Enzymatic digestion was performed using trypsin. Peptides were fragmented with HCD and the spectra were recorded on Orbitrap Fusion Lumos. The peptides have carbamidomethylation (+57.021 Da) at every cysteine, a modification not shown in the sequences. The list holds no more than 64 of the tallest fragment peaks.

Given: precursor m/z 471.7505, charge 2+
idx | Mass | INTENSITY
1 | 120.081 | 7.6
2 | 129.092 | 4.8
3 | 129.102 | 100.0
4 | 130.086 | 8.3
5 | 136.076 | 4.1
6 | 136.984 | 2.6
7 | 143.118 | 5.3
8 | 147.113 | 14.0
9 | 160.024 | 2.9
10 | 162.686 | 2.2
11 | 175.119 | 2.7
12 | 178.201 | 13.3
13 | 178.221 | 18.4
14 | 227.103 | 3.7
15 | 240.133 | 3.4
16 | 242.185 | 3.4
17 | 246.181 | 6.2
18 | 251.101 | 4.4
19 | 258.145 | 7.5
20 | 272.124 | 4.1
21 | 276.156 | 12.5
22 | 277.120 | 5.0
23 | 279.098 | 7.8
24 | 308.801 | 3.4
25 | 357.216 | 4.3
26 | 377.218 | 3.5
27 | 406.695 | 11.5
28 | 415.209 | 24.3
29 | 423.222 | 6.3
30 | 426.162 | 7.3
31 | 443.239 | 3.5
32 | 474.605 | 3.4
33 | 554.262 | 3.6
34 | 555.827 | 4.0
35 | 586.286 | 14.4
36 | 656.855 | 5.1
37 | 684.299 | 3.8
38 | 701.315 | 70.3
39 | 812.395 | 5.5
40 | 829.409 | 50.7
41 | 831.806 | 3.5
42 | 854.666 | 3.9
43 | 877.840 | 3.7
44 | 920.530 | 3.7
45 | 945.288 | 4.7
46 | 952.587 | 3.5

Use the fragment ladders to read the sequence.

A neutral mass of 941.486 Da follows from the precursor at m/z 471.7505 with charge 2+.

y-ion ladder, read starting at the C-terminus, from H2O plus a proton (19.018):
y1 147.113: +128.095 = K
y2 276.156: +129.043 = E
y3 423.222: +147.066 = F
y4 586.286: +163.064 = Y
y5 701.315: +115.029 = D
y6 829.409: +128.094 = K
Last y -> MH+ (whole peptide): 113.08 = L/I

b series read N-terminus first; origin at a proton (1.007):
b2 242.185: +241.178 = a gap that could be K + L/I
b3 357.216: +115.031 = D

The peptide IKDYFEK is the match, with a theoretical mass of 941.486 Da. Note that the steps do not separate L from I.

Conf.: 99%
Marked peaks: 120.081: imm F, 129.102: y1-H2O, 130.086: y1-NH3, 136.076: imm Y, 147.113: y1, 242.185: b2, 251.101: int DY-CO, 258.145: y2-H2O, 276.156: y2, 277.120: int FE, 279.098: int DY, 357.216: b3, 406.695: y6-NH3 2+, 415.209: y6 2+, 423.222: y3, 554.262: int KDYF, 586.286: y4, 701.315: y5, 829.409: y6